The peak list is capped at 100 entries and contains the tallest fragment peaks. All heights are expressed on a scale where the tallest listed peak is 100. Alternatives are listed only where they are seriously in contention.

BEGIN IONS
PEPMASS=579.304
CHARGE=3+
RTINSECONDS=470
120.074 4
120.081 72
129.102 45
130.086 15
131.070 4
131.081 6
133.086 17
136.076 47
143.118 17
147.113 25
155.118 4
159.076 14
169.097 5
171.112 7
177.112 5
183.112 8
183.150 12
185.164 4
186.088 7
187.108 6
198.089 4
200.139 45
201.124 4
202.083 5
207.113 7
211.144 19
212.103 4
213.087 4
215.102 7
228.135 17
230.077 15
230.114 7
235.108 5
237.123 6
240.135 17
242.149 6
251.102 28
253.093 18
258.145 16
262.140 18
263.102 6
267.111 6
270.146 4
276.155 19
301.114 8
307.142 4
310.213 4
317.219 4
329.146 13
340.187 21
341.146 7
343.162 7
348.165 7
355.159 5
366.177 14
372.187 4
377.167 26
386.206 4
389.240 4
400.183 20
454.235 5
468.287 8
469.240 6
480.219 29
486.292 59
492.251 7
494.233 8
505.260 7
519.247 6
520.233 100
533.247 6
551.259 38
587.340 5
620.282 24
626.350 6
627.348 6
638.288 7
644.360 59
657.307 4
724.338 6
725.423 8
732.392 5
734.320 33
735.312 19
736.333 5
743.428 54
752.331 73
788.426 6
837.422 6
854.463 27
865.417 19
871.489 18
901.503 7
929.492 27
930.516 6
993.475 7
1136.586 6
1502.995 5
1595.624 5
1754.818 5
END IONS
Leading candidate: HDLNASNIQVSAPLEK
Estimated probability: 99%
PTMs: none | Formula: C74H122N22O26 | Matched intensity: 56% | Bond coverage: 13 of 15 | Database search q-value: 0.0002 | Species: Helicobacter pylori | Order not shown by the fragments: H1-D2, S11-A12
Interpreted peaks: b7+ = 752.331; y6+ = 644.360; y4+ = 486.292; y7+ = 743.428; LN-CO internal = 200.139; y1-H2O+ = 129.102; b5+ = 551.259; b7-H2O+ = 734.320; b4+ = 480.219; y8-NH3+ = 854.463; y1+ = 147.113; b6-H2O+ = 620.282; PLE internal = 340.187; b7-NH3+ = 735.312; b8+ = 865.417; y2+ = 276.155; PL internal = 211.144; y8+ = 871.489; b2+ = 253.093; LN internal = 228.135; y2-H2O+ = 258.145; y1-NH3+ = 130.086; AS internal = 159.076; b3+ = 366.177; PL-CO internal = 183.150; y7-H2O+ = 725.423; y4-H2O+ = 468.287; DLN internal = 343.162; NA internal = 186.088; b9+ = 993.475; b3-H2O+ = 348.165; b6+ = 638.288; VS internal = 187.108; y6-H2O+ = 626.350; AS-CO internal = 131.081; IQ internal = 242.149; b5-H2O+ = 533.247; a7+ = 724.338; a8+ = 837.422; SN internal = 202.083; AP internal = 169.097; y3+ = 389.240; LNAS internal = 386.206

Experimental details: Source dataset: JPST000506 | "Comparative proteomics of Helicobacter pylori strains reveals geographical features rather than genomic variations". Conditions of this sample: organism: Helicobacter pylori. Proteolysis: trypsin.